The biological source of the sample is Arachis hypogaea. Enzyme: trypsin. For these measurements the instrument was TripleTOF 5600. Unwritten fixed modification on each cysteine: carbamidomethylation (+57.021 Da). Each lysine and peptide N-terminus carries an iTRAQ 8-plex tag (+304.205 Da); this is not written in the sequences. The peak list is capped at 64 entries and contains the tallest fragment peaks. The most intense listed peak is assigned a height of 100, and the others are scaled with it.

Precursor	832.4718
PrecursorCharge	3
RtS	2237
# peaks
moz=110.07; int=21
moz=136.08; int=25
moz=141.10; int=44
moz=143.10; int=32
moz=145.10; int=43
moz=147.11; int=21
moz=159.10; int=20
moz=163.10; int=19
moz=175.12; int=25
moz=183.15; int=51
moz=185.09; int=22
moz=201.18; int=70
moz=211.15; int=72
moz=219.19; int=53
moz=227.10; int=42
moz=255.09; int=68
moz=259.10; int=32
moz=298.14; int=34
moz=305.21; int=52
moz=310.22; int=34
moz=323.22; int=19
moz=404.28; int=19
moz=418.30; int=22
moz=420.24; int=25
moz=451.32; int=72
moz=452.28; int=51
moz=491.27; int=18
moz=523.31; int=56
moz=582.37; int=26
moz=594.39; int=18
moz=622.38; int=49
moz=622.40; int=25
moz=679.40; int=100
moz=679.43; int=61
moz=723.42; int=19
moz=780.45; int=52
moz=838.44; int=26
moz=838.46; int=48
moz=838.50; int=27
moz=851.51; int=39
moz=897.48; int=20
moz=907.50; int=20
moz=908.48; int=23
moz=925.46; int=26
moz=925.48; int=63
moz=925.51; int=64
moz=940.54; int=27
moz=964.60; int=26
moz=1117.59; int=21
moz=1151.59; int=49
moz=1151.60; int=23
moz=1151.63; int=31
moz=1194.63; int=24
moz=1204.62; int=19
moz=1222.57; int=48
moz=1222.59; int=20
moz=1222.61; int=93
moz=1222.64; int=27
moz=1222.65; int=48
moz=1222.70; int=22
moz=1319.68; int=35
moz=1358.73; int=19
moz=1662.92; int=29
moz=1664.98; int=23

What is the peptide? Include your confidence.
1. FAVTDSPEAPLVIATPMK (prob. 99%)

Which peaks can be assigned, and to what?
m/z 298.14: internal PEA
m/z 305.21: intact tag
m/z 451.32: y1
m/z 452.28: b1
m/z 523.31: b2
m/z 582.37: y2
m/z 594.39: a3
m/z 622.38: b3
m/z 679.40: y3
m/z 780.45: y4
m/z 838.46: b5
m/z 851.51: y5
m/z 925.48: b6
m/z 1151.59: b8
m/z 1194.63: a9
m/z 1204.62: b9-H2O
m/z 1222.64: b9
m/z 1319.68: b10

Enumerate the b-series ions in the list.
b1, b2, b3, b5, b6, b8, b9 and b10.

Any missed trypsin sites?
There are none.

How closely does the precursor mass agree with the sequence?
Since the calculated m/z is 832.4728, the error works out to -1.2 ppm.